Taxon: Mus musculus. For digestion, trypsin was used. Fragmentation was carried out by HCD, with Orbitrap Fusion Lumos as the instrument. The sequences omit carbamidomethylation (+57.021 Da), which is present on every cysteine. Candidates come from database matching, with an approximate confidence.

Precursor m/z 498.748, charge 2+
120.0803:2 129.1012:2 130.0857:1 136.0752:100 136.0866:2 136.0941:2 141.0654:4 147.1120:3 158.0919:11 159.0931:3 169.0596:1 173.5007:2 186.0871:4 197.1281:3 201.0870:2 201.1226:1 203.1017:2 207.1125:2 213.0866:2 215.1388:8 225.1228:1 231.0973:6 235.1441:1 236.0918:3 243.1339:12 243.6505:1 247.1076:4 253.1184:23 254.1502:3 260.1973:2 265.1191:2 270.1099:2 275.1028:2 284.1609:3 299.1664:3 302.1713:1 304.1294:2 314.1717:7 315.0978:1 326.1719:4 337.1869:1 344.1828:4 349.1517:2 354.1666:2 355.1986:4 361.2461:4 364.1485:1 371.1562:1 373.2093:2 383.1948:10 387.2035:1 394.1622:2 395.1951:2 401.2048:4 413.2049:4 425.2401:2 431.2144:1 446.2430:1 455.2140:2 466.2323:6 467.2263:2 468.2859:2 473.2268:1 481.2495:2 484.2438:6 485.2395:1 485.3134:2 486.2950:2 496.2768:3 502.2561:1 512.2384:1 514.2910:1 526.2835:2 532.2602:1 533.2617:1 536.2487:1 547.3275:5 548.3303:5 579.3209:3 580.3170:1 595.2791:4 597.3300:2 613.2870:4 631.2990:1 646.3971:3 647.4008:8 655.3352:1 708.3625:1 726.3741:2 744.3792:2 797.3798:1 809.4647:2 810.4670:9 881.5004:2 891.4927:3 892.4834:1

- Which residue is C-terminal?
  Alanine, A.

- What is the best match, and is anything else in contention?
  {"LEASITEYA": "99%"}

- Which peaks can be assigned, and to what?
  136.0752	imm(Y)
201.0870	internal EA
201.1226	internal SI
203.1017	internal TE-CO
213.0866	internal TE-H2O
215.1388	a2
225.1228	b2-H2O
231.0973	internal TE
243.1339	b2
253.1184	y2
284.1609	internal SIT-H2O
302.1713	internal SIT
314.1717	b3
326.1719	internal ITE-H2O
344.1828	internal ITE
364.1485	y3-H2O
373.2093	a4
383.1948	b4-H2O
394.1622	internal TEY
401.2048	b4
431.2144	internal SITE
486.2950	a5
496.2768	b5-H2O
514.2910	b5
597.3300	b6-H2O
726.3741	b7-H2O
744.3792	b7
Probably co-isolated: NAYVWTLK (2+, m/z 497.77): y1 147.1120, b2 186.0871, y2 260.1973, b3 349.1517, y3 361.2461, y4 547.3275, y5 646.3971